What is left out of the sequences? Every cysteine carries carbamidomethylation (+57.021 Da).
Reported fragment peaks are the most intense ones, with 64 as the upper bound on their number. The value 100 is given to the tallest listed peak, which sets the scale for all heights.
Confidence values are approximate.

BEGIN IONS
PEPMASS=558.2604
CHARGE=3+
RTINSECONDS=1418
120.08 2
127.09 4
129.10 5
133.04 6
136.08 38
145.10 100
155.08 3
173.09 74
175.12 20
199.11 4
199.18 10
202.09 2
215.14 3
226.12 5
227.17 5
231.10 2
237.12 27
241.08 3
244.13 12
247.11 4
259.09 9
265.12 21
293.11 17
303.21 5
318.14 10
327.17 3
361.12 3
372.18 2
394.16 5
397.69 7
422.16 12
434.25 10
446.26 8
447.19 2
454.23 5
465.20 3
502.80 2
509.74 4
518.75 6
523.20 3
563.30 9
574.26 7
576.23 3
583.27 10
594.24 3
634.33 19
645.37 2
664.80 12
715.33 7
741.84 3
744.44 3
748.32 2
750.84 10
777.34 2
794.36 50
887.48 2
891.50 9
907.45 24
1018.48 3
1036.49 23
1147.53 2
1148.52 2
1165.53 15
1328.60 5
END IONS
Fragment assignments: 133.04 is imm C(cam) | 136.08 is imm Y | 145.10 is a2 | 155.08 is b2-H2O | 173.09 is b2 | 175.12 is y1 | 226.12 is b3-H2O | 231.10 is internal-EE-CO | 237.12 is internal-TY-CO | 241.08 is internal-EE-H2O | 244.13 is b3 | 247.11 is internal-TY-H2O | 259.09 is internal-EE | 265.12 is internal-TY | 293.11 is internal-YE | 303.21 is y2 | 327.17 is b4-H2O | 361.12 is internal-CAE | 372.18 is internal-EEI | 394.16 is internal-TYE | 397.69 is y6++ | 422.16 is internal-YEE | 434.25 is y3 | 454.23 is y7++ | 465.20 is internal-ATYE | 509.74 is y8-H2O++ | 518.75 is y8++ | 523.20 is internal-TYEE | 563.30 is y4 | 574.26 is y9-H2O++ | 583.27 is y9++ | 634.33 is y5 | 664.80 is y10++ | 715.33 is y11++ | 741.84 is y12-H2O++ | 748.32 is b7-H2O | 750.84 is y12++ | 777.34 is y6-NH3 | 794.36 is y6 | 907.45 is y7 | 1018.48 is y8-H2O | 1036.49 is y8 | 1147.53 is y9-H2O | 1148.52 is y9-NH3 | 1165.53 is y9 | 1328.60 is y10
Possible identities:
- TAATYEEICAEMKR | 99%
Molecular formula: C69H113N19O25S2 | Calculated monoisotopic mass: 1671.7596 Da | Protein: Glyceraldehyde-3-phosphate dehydrogenase (gap, B6ENP0) | Position in protein: 248-261

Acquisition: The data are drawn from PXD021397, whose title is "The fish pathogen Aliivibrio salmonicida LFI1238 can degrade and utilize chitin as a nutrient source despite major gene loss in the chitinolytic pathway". Material from Aliivibrio salmonicida LFI1238 was analysed. The protease used was trypsin. The peptide ions were fragmented by HCD; the mass spectrometer was Q Exactive.